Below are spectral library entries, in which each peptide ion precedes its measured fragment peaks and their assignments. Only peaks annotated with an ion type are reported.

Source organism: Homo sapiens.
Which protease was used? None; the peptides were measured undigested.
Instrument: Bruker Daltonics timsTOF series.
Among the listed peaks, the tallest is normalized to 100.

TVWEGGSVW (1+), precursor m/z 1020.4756
(820.354, 100) (y7)
(798.374, 95) (b8-H2O)
(699.303, 85) (b7-H2O)
(717.314, 83) (b7)
(516.244, 52) (b4)
(616.267, 38) (y6-H2O)
(630.282, 37) (b6)
(634.280, 34) (y6)
(430.175, 33) (int(WEGG))
(387.195, 28) (b3)
(816.384, 27) (b8)
(612.280, 25) (b6-H2O)
(316.121, 22) (int(WE))
(573.256, 18) (b5)
(488.244, 16) (a4)
(788.392, 14) (a8)
(505.235, 14) (y5)
(1002.460, 13) (precursor-H2O)
(602.288, 12) (a6)
(555.255, 11) (b5-H2O)
(498.231, 10) (b4-H2O)
(373.152, 9) (int(WEG))
(415.194, 8) (int(VWE))
(286.147, 8) (y2-H2O)
(689.312, 8) (a7)
Chance of being right: 0.99

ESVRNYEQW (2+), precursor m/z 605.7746
(878.395, 100) (b7)
(1006.453, 82) (b8)
(731.341, 32) (b6-H2O)
(749.352, 32) (b6)
(860.383, 31) (b7-H2O)
(850.399, 24) (a7)
(988.441, 21) (b8-H2O)
(568.278, 20) (b5-H2O)
(978.458, 18) (a8)
(895.405, 12) (y6)
(721.359, 12) (a6)
(316.123, 11) (y2-NH3)
(586.290, 9) (b5)
(315.139, 6) (y2-H2O)
(472.249, 5) (b4)
(454.239, 5) (b4-H2O)
(994.473, 5) (y7)
(597.264, 4) (precursor-NH3++)
(445.164, 4) (y3-NH3)
(1064.470, 3) (y8-NH3)
(563.252, 3) (int(RNYE))
(333.150, 3) (y2)
(596.771, 2) (precursor-H2O++)
(977.432, 2) (y7-NH3)
(558.297, 2) (a5)
Chance of being right: 0.99

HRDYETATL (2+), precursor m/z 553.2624
(873.377, 100) (b7)
(802.342, 71) (b6)
(784.329, 54) (b6-H2O)
(701.297, 49) (b5)
(845.383, 46) (a7)
(974.427, 37) (b8)
(956.417, 37) (b8-H2O)
(855.362, 26) (b7-H2O)
(673.300, 17) (a5)
(774.348, 16) (a6)
(946.430, 14) (a8)
(572.253, 8) (b4)
(409.187, 8) (b3)
(555.224, 4) (b4-NH3)
(684.275, 4) (b5-NH3)
(233.144, 4) (y2)
(294.165, 3) (b2)
(968.460, 2) (y8)
(387.219, 2) (y4-H2O)
Chance of being right: 0.99

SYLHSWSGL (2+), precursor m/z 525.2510
(588.273, 100) (b5)
(843.376, 96) (b7-H2O)
(918.409, 75) (b8)
(799.404, 74) (y7)
(900.394, 64) (b8-H2O)
(501.242, 64) (b4)
(774.352, 58) (b6)
(746.360, 56) (a6)
(756.340, 52) (b6-H2O)
(570.260, 45) (b5-H2O)
(861.382, 44) (b7)
(560.279, 43) (a5)
(668.306, 39) (y6-H2O)
(686.320, 35) (y6)
(833.379, 23) (a7)
(890.417, 16) (a8)
(338.176, 13) (int(LHS))
(781.396, 13) (y7-H2O)
(276.154, 10) (y3)
(361.144, 10) (int(SWS))
Chance of being right: 0.99